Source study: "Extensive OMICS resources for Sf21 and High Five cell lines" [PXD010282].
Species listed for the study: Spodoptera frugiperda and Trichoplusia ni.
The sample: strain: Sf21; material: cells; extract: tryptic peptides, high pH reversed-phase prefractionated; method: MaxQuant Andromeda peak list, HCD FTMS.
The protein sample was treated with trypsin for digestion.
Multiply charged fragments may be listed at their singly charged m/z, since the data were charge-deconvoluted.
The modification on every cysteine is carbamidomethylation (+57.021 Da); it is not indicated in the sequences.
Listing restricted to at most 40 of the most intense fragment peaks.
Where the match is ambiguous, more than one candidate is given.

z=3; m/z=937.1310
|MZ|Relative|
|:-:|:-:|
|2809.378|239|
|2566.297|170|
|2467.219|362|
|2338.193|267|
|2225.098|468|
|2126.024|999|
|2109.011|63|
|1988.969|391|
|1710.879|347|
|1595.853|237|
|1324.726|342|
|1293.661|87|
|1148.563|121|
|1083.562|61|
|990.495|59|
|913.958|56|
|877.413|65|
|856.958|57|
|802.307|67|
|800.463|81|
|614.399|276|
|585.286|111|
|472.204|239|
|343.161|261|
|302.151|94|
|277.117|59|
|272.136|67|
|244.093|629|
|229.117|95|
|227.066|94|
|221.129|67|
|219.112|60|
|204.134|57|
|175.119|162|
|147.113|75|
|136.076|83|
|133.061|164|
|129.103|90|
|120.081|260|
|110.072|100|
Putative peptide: DQVELVHYDDRDPEANLADVLLNR
Confidence in the match: almost certain
Other candidates: n/a
Theoretical neutral mass: 2808.3678 Da | Precursor mass error: +1.2 ppm | Backbone bonds with an ion: 12 of 23 | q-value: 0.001 | Measured neutral mass: 2808.371 Da | Order taken from the database: D1-Q2, Y8-D9, R11-D12, P13-L17, A18-D19, V20-N23
Peaks accounted for: 110.072 -> Imm-H, 136.076 -> Imm-Y, 175.119 -> y(1), 227.066 -> b(2)-NH3, 229.117 -> internal VE, 244.093 -> b(2), 272.136 -> y(2)-NH3, 343.161 -> b(3), 472.204 -> b(4), 585.286 -> b(5), 614.399 -> y(5), 800.463 -> y(7), 1324.726 -> y(12), 1595.853 -> y(14), 1710.879 -> y(15), 1988.969 -> y(17), 2109.011 -> y(18)-NH3, 2126.024 -> y(18), 2225.098 -> y(19), 2338.193 -> y(20), 2467.219 -> y(21), 2566.297 -> y(22), 2809.378 -> precursor